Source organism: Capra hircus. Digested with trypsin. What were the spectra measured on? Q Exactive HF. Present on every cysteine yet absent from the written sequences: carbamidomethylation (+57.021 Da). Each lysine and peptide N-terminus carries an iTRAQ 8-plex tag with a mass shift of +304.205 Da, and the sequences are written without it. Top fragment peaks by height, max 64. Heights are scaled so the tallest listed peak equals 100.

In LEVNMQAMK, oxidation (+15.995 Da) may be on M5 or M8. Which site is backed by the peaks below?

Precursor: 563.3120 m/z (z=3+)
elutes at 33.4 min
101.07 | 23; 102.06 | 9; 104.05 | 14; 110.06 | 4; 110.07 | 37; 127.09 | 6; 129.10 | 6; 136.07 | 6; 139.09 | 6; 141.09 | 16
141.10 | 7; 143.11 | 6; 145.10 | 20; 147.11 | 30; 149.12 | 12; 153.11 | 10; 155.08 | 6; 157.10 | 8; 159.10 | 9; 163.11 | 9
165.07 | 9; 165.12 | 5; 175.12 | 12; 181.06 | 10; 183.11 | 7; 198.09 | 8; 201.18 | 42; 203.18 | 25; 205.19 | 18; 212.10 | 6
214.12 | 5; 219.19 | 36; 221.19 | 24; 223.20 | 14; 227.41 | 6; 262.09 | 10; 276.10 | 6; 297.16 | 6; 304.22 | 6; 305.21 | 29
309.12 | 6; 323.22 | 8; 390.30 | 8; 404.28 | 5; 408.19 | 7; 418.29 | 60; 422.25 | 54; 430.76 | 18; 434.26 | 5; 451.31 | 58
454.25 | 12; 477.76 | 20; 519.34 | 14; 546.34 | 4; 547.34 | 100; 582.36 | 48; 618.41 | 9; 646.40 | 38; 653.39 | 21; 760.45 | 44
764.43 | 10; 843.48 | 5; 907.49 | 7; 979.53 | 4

What is seen for y2+ at 582.36, y3+ at 653.39 and b5+ at 907.49 fits M5 and does not fit M8. LEVNM(ox)QAMK, modified at M5.

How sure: near certain
Annotation: imm Q = 101.07; imm E = 102.06; imm M = 104.05; whole tag = 305.21; a1+ = 390.30; b1+ = 418.29; y1+ = 451.31; a2+ = 519.34; b2+ = 547.34; y2+ = 582.36; a3+ = 618.41; b3+ = 646.40; y3+ = 653.39; b4+ = 760.45; b5-CH4SO+ = 843.48; b5+ = 907.49